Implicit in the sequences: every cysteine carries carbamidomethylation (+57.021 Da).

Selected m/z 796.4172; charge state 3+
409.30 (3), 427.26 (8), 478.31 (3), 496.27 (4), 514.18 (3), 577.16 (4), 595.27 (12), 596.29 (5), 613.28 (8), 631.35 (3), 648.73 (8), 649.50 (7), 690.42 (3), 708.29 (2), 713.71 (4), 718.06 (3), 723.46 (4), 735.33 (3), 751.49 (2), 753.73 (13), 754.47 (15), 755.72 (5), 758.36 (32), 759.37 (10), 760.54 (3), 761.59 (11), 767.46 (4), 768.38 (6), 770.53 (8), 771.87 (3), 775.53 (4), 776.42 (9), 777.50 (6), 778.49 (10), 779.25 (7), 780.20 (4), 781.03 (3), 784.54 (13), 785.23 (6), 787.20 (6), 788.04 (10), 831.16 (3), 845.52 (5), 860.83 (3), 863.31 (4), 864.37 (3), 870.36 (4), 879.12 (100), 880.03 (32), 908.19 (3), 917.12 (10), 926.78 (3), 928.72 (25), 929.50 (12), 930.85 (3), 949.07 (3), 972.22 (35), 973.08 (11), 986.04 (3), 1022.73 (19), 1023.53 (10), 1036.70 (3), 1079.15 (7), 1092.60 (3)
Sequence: ETLTSVYSPLPAEKIPADSSPGK
Estimated confidence: confident, 99%
Mods: none; Molecular formula: C106H171N25O37; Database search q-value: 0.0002; Precursor neutral mass: 2386.230 Da; Residues whose order the peaks leave open: E1-T2, Y7-P11, A12-I15, P16-P21, G22-K23
Labelled peaks:
409.30 3 unknown
427.26 8 unknown
478.31 3 unknown
496.27 4 unknown
514.18 3 unknown
577.16 4 unknown
595.27 12 b11(2+)
596.29 5 unknown
613.28 8 unknown
631.35 3 b6
648.73 8 unknown
649.50 7 unknown
690.42 3 unknown
708.29 2 unknown
713.71 4 unknown
718.06 3 unknown
723.46 4 unknown
735.33 3 unknown
751.49 2 unknown
753.73 13 y22(3+) or y15(2+)
754.47 15 unknown
755.72 5 unknown
758.36 32 y8
759.37 10 y8 M+1
760.54 3 unknown
761.59 11 unknown
767.46 4 unknown
768.38 6 unknown
770.53 8 unknown
771.87 3 unknown
775.53 4 unknown
776.42 9 b7-H2O
777.50 6 unknown
778.49 10 unknown
779.25 7 unknown
780.20 4 unknown
781.03 3 unknown
784.54 13 unknown
785.23 6 unknown
787.20 6 unknown
788.04 10 unknown
831.16 3 unknown
845.52 5 unknown
860.83 3 unknown
863.31 4 unknown
864.37 3 unknown
870.36 4 unknown
879.12 100 y17(2+)
880.03 32 unknown
908.19 3 unknown
917.12 10 unknown
926.78 3 unknown
928.72 25 y18(2+)
929.50 12 unknown
930.85 3 unknown
949.07 3 unknown
972.22 35 y19(2+)
973.08 11 unknown
986.04 3 unknown
1022.73 19 y20(2+)
1023.53 10 unknown
1036.70 3 unknown
1079.15 7 y21(2+)
1092.60 3 b21(2+)

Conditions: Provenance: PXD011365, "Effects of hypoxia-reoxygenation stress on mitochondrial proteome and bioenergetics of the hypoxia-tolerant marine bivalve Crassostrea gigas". The analysed material came from Magallana gigas. Recorded for this sample: material: gill mitochondria; extract: phosphoprotein-enriched mitochondrial proteins. Proteins were digested with trypsin. Expect fragment mass errors of up to 0.5 m/z.